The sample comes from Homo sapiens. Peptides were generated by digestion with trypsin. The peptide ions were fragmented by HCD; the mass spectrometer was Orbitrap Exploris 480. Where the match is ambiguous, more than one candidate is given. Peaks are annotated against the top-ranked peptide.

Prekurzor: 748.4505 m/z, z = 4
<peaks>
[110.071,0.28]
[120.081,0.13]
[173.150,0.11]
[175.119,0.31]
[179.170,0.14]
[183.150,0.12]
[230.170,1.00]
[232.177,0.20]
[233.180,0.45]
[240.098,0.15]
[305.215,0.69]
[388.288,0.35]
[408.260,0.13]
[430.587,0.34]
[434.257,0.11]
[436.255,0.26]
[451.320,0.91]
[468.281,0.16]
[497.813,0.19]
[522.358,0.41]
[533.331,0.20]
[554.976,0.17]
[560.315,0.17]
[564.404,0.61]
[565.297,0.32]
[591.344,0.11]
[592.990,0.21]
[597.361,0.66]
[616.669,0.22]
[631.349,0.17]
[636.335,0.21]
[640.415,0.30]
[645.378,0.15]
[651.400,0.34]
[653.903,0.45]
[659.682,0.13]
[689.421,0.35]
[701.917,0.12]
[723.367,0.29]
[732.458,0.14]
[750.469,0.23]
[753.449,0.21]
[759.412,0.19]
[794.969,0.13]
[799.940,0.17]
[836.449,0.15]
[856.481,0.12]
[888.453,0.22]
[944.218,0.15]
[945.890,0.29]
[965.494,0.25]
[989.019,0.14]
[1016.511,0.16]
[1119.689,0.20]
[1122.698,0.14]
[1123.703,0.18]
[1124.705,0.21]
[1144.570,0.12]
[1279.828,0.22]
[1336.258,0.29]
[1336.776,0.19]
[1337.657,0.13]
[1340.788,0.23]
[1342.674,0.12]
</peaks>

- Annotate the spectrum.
  451.320 = y1 +K[+304.2071], 522.358 = y2 +A, 651.400 = y3 +E, 750.469 = y4 +V, 1279.828 = y6 +PK[+304.2071], 640.415 = y6^2+, 436.255 = b1 +[+304.2071]-M, 565.297 = b2 +Q[+0.9840], 636.335 = b3 +A, 723.367 = b4 +S, 836.449 = b5 +I, 965.494 = b6 +E, 799.940 = b10^2+, 856.481 = b11^2+ +L, 732.458 = y4-18, 408.260 = a1, 305.215 = cleaved tag

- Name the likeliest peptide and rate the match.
  [+304.2071]-MQ[+0.9840]ASIEK[+304.2071]GGSLPK[+304.2071]VEAK[+304.2071]
Confidence: very high
Also possible: nothing close

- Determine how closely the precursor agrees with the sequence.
  Using the theoretical m/z of 748.4480, one obtains an error of +3.4 ppm.

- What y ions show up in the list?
  y1, y2, y3, y4 and y6.

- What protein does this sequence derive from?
  Nucleophosmin (NPM1, P06748), residues 251 to 267.

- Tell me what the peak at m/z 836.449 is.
  The ion at m/z 836.449 is b5, corresponding to the first 5 residues (MQASI), charge 1+.